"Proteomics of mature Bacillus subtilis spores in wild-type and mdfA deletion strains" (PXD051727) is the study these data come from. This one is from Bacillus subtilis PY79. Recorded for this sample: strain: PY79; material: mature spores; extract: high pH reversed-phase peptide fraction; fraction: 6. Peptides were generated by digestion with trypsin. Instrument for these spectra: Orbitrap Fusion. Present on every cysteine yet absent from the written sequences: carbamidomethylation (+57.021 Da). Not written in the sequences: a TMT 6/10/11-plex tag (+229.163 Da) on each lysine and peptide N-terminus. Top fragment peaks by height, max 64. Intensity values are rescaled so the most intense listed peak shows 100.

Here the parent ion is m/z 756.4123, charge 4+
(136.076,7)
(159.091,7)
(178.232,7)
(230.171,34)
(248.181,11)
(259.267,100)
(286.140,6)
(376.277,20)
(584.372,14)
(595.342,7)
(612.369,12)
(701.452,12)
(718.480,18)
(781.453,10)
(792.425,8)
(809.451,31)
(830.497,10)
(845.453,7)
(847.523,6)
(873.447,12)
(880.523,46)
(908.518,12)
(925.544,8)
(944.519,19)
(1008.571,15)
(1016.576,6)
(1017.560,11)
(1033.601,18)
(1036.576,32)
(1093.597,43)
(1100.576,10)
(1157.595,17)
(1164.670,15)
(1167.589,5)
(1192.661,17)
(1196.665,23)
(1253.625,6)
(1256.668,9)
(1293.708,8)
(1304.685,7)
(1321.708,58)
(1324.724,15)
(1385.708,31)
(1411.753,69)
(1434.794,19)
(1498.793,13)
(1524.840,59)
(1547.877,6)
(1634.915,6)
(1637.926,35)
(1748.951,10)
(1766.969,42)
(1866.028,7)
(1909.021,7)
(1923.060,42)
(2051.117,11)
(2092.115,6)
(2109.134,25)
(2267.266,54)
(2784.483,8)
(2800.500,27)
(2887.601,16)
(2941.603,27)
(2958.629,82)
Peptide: RPEM(ox)NVQGVELLSQYWESVRK
Match probability: 99%
Next best: none
Mods: oxidation on M4; Formula: C128[13C]8H218N34[15N]2O39S; Monoisotopic mass: 3021.6112 Da; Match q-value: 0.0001; Protein match: Pyruvate carboxylase (pyc, Q9KWU4); Observed mass: 3021.620 Da
Matched peaks: 376.28 [y1] | 718.48 [y4] | 847.52 [y5] | 1033.60 [y6] | 1196.67 [y7] | 1324.72 [y8] | 1411.75 [y9] | 1524.84 [y10] | 1637.93 [y11] | 1766.97 [y12] | 1866.03 [y13] | 1923.06 [y14] | 2051.12 [y15] | 612.37 [b3] | 873.45 [b5] | 1100.58 [b7] | 1157.60 [b8] | 1256.67 [b9] | 1385.71 [b10] | 1498.79 [b11] | 701.45 [y4-NH3] | 830.50 [y5-NH3] | 1016.58 [y6-NH3] | 1748.95 [y12-H2O] | 595.34 [b3-NH3] | 809.45 [b5-CH4SO] | 908.52 [b6-CH4SO] | 1036.58 [b7-CH4SO] | 1093.60 [b8-CH4SO] | 1192.66 [b9-CH4SO] | 1321.71 [b10-CH4SO] | 1434.79 [b11-CH4SO] | 1547.88 [b12-CH4SO] | 1634.92 [b13-CH4SO] | 584.37 [a3] | 845.45 [a5] | 286.14 [internal GVE] | 136.08 [imm(Y)] | 159.09 [imm(W)] | 230.17 [tag ion]